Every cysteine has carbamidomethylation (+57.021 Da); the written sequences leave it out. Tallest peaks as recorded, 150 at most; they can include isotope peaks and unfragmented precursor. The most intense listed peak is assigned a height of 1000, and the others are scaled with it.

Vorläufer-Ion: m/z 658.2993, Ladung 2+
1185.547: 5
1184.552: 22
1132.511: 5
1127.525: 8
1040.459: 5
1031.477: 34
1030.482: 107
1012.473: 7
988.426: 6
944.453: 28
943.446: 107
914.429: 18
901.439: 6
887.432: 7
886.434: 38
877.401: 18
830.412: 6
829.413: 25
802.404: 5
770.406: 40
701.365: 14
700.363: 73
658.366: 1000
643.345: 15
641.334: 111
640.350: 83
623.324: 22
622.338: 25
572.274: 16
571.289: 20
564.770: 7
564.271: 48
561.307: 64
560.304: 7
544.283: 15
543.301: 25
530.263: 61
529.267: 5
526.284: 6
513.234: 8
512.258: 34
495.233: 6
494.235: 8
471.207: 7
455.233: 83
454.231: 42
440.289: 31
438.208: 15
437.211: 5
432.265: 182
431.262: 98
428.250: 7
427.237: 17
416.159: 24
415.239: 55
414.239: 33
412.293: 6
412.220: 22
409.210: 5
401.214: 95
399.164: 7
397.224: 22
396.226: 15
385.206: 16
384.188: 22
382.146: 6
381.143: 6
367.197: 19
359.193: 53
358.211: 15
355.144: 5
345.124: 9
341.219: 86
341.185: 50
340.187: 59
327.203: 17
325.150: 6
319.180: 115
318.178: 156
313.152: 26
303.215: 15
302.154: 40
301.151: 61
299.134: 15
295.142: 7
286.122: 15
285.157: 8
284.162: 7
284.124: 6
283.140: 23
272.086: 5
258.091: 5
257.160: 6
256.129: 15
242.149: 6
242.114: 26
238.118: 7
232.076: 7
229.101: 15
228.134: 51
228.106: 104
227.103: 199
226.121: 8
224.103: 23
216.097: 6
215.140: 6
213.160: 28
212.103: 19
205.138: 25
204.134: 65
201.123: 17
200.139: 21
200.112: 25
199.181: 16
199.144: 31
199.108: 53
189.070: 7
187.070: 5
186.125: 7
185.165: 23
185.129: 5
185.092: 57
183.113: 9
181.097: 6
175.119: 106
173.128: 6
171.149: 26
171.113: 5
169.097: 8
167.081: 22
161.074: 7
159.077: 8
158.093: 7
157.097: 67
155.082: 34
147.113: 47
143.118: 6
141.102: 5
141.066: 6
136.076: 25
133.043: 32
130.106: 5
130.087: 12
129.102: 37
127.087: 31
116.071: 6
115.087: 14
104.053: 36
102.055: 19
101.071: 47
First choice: MGPSGGEGLEPER (confident, 99%)
Modifications: none; Formula: C53H86N16O21S; Calculated monoisotopic mass: 1314.5874 Da; Mass error: -2.6 ppm; Matched intensity: 20%; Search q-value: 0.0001; Protein match: LIM and SH3 domain protein 1 (LASP1, A0ABI8AEU2); Protein's organism: Felis catus; Residues the ladder does not order: P11-E12
Identified fragments: 175.119 y1+, 401.214 y3+, 530.263 y4+, 643.345 y5+, 700.363 y6+, 829.413 y7+, 886.434 y8+, 943.446 y9+, 1030.482 y10+, 1127.525 y11+, 564.271 y11++, 1184.552 y12+, 189.070 b2+, 286.122 b3+, 158.093 y1-NH3+, 384.188 y3-NH3+, 513.234 y4-NH3+, 1012.473 y10-H2O+, 355.144 b4-H2O+, 161.074 a2+, 224.103 internal-GPS-H2O, 242.114 internal-GPS, 299.134 internal-GPSG, 340.187 internal-LEP, 102.055 immonium E, 104.053 immonium M, 564.770 y11++ iso1, 701.365 y6+ iso1, 830.412 y7+ iso1, 887.432 y8+ iso1, 944.453 y9+ iso1, 1031.477 y10+ iso1, 1185.547 y12+ iso1
Likely also present: SPCAMPSQVPDK/2 at m/z 658.80, with 147.113 y1+, 185.092 b2+, 345.124 b3+, 359.193 y3+, 416.159 b4+, 770.406 y7+, 1132.511 y10+

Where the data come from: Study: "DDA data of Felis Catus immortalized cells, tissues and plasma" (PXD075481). Taxonomy: Felis catus. Experimental condition: material: brain tissue; health: healthy. The peptides come from proteins digested with trypsin. Tandem mass spectra were obtained on Q Exactive HF by means of HCD fragmentation.